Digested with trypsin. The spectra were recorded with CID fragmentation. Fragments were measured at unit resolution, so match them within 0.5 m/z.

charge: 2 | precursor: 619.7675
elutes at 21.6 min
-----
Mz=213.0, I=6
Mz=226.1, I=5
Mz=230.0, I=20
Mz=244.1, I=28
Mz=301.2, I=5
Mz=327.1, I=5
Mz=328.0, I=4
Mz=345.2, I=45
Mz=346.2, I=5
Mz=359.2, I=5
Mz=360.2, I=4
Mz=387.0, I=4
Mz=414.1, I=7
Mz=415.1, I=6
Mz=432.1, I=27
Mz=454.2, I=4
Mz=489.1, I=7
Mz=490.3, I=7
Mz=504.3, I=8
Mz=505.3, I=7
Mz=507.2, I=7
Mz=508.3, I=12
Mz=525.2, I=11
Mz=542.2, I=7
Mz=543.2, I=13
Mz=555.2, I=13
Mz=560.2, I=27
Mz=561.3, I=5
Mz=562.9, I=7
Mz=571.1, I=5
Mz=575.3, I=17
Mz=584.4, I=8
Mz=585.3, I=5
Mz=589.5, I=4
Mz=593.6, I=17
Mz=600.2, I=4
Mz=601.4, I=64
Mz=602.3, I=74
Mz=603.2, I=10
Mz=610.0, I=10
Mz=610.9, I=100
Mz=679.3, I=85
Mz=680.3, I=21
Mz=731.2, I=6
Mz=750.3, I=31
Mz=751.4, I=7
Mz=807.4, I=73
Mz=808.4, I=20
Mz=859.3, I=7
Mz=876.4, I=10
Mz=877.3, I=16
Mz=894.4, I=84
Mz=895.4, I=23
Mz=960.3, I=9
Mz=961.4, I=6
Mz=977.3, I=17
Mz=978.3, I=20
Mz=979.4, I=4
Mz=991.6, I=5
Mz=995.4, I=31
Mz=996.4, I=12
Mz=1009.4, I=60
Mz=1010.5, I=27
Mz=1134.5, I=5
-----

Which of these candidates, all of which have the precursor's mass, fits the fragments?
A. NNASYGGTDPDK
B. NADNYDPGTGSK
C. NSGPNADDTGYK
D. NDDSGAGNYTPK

D, NDDSGAGNYTPK. Matched b and y ions per candidate: 8 for A, 3 for B, 2 for C and 16 for D.

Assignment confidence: high, 99%
Fragment assignments:
ion	m/z
y2	244.1
y3	345.2
y4	508.3
y6	679.3
y7	750.3
y8	807.4
y9	894.4
y10	1009.4
y11 2+	562.9
b2	230.0
b4	432.1
b5	489.1
b6	560.2
b8	731.2
b10	995.4
y2-H2O	226.1
b2-NH3	213.0
b3-H2O	327.1
b4-H2O	414.1
b6-H2O	542.2
b6-NH3	543.2
b7-NH3	600.2
b9-NH3	877.3
b10-H2O	977.3
b10-NH3	978.3
y9-H2O or b9-H2O	876.4
precursor-H2O 2+	610.9
b6 M+1	561.3
y6 M+1	680.3
y7 M+1	751.4
y8 M+1	808.4
y9 M+1	895.4
b10-NH3 M+1	979.4
b10 M+1	996.4
y10 M+1	1010.5